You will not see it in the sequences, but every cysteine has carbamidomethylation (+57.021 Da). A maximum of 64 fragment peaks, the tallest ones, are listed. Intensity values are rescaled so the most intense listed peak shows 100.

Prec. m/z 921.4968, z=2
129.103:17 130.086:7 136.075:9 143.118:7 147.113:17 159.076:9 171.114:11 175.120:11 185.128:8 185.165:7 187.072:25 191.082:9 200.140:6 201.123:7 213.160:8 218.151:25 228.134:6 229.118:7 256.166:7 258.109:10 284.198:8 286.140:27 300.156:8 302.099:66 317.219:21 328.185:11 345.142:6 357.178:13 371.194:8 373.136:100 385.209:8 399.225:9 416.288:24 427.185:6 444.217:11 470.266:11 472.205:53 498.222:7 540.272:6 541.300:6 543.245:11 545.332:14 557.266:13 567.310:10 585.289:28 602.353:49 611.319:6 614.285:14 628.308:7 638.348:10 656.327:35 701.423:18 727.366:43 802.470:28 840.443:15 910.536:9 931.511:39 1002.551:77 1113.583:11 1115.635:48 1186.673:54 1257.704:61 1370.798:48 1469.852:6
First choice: DADAVLAALAETVGEVVAK (confidence 0.99)
Molecular formula: C80H136N20O29 | Theoretical neutral mass: 1840.9782 Da | Matched intensity: 85% | Cleavages seen: 17 of 18 | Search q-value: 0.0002 | Taxon: Streptomyces rimosus | Precursor neutral mass: 1840.979 Da | Order taken from the database: D1-A2
Annotation:
  147.113 y1
  218.151 y2
  317.219 y3
  416.288 y4
  545.332 y5
  602.353 y6
  701.423 y7
  802.470 y8
  931.511 y9
  1002.551 y10
  1115.635 y11
  1186.673 y12
  1257.704 y13
  1370.798 y14
  1469.852 y15
  187.072 b2
  302.099 b3
  373.136 b4
  472.205 b5
  585.289 b6
  656.327 b7
  727.366 b8
  840.443 b9
  129.103 y1-H2O
  130.086 y1-NH3
  200.140 y2-H2O
  201.123 y2-NH3
  159.076 a2
  345.142 a4
  143.118 internal-AV-CO
  171.114 internal-AV
  185.128 internal-LA
  185.165 internal-VL-CO
  213.160 internal-VL
  229.118 internal-EV
  256.166 internal-LAA
  258.109 internal-ADA
  284.198 internal-AVL
  286.140 internal-DAV
  328.185 internal-EVV
  357.178 internal-ADAV
  385.209 internal-ALAE
  399.225 internal-DAVL

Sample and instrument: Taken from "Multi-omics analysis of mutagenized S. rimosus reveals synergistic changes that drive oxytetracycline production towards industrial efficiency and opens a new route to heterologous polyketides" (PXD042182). Derived from Streptomyces rimosus subsp. rimosus. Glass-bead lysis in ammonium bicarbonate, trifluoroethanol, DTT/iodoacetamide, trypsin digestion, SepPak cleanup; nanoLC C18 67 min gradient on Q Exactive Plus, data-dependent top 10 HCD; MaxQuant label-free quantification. Experimental condition: material: cells. Proteolysis was carried out with trypsin. Fragments with a clear isotope pattern were recalculated as singly charged ions.